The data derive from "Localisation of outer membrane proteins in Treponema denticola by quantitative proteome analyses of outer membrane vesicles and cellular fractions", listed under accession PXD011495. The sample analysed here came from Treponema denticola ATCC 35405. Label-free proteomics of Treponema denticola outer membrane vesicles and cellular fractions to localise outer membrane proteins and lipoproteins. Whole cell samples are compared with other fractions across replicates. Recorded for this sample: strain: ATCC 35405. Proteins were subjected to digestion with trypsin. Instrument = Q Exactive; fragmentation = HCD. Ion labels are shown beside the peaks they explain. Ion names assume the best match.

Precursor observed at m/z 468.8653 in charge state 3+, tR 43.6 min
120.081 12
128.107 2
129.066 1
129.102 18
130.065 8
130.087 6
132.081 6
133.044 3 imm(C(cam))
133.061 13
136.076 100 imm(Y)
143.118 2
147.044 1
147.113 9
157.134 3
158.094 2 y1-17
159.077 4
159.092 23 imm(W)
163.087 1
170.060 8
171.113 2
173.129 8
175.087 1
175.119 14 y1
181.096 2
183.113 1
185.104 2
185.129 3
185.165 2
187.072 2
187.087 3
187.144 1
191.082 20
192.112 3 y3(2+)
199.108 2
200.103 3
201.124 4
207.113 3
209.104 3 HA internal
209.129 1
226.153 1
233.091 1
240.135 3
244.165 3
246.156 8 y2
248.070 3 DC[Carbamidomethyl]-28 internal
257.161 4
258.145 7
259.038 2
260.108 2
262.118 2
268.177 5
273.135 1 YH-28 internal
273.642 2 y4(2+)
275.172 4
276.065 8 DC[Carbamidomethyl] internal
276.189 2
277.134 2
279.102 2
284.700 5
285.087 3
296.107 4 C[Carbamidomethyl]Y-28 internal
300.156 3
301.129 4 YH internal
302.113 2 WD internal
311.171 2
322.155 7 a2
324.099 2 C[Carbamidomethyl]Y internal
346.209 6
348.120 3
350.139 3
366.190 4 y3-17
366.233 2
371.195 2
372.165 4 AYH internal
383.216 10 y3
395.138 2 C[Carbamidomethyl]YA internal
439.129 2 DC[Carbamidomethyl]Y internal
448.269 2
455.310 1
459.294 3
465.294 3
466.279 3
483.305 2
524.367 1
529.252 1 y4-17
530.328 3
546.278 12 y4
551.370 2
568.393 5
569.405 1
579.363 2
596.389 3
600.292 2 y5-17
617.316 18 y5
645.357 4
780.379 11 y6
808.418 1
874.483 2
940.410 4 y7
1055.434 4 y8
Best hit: YWDC[Carbamidomethyl]YAYHAR
How sure: confident
PTMs: carbamidomethylation on C4; Formula: C65H81N17O17S; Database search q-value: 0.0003; Protein: N-acetyltransferase domain-containing protein (TDE_1481, Q73MM7); Residues: 169-178; Organism: Treponema denticola; Observed mass: 1403.574 Da
Looks chimeric with: KRPTIYDALAQK [z=3] - 147.11 is y1 | 275.17 is y2 | 346.21 is y3 | 459.29 is y4 | 483.31 is b4 | 530.33 is y5 | 596.39 is b5 | 645.36 is y6 | 808.42 is y7 | 874.48 is b7